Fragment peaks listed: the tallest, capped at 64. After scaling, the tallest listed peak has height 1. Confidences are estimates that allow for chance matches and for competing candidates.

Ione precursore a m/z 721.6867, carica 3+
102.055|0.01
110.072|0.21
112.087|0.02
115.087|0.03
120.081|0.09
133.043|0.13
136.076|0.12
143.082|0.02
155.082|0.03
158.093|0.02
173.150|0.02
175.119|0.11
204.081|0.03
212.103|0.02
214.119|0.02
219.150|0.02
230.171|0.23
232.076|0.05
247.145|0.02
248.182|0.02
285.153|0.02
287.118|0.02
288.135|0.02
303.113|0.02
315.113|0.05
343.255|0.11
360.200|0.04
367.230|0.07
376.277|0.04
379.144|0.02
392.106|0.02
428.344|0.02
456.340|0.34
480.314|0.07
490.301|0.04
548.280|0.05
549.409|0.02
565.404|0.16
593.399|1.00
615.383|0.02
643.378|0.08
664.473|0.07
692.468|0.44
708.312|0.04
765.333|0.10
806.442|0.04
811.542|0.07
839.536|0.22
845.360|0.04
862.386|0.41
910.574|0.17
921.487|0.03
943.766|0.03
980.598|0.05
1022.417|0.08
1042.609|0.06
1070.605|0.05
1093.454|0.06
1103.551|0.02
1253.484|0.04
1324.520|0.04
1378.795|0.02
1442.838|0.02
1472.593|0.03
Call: (+229.16)-LLHVFAC(+57.02)AC(+57.02)PGC(+57.02)STGGAR 99%
PTMs: a TMT 6/10/11-plex tag on the N-terminus, carbamidomethylation on C7, carbamidomethylation on C9 and carbamidomethylation on C12
Molecular formula: C88[13C]4H148N27[15N]O26S3
Precursor error: -0.2 ppm
Intensity explained: 84%
Backbone bonds with an ion: 14 of 17
Source protein: Programmed cell death protein 2-like (PDCD2L, Q9BRP1)
Order not fixed by the main ion series: S13-T14, G15-A17
Annotated peaks:
175.119 → y1 +R
360.200 → y4 +GGA
548.280 → y6 +ST
708.312 → y7 +C(+57.02)
765.333 → y8 +G
862.386 → y9 +P
1022.417 → y10 +C(+57.02)
1093.454 → y11 +A
1253.484 → y12 +C(+57.02)
1324.520 → y13 +A
343.255 → b1 +(+229.16)-L
456.340 → b2 +L
593.399 → b3 +H
692.468 → b4 +V
839.536 → b5 +F
910.574 → b6 +A
1070.605 → b7 +C(+57.02)
158.093 → y1-NH3
845.360 → y9-NH3
428.344 → a2
565.404 → a3
664.473 → a4
811.542 → a5
1042.609 → a7
155.082 → int PG
204.081 → int AC(+57.02)-CO
219.150 → int VF-CO
232.076 → int AC(+57.02)
247.145 → int VF
303.113 → int AC(+57.02)A
315.113 → int C(+57.02)PG
379.144 → int FAC(+57.02)
392.106 → int C(+57.02)AC(+57.02)
110.072 → imm(H)
112.087 → imm(R-NH3)
120.081 → imm(F)
133.043 → imm(C(cam))
230.171 → intact tag

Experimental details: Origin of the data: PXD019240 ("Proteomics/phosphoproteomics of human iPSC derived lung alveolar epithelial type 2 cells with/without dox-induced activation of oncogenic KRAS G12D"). The sample was prepared from Homo sapiens. Sample details: strain: iPSC line with NKX2-1 GFP and SFTPC tdTomato reporters; material: iPSC-derived alveolar epithelial type 2 cells; genotype: doxycycline-inducible KRAS G12D in AAVS1; extract: whole proteome; tmt mix: doxycycline vs vehicle. Cleavage enzyme: trypsin. Note that the instrument was Q Exactive HF-X. Fragments with a clear isotope pattern were recalculated as singly charged ions.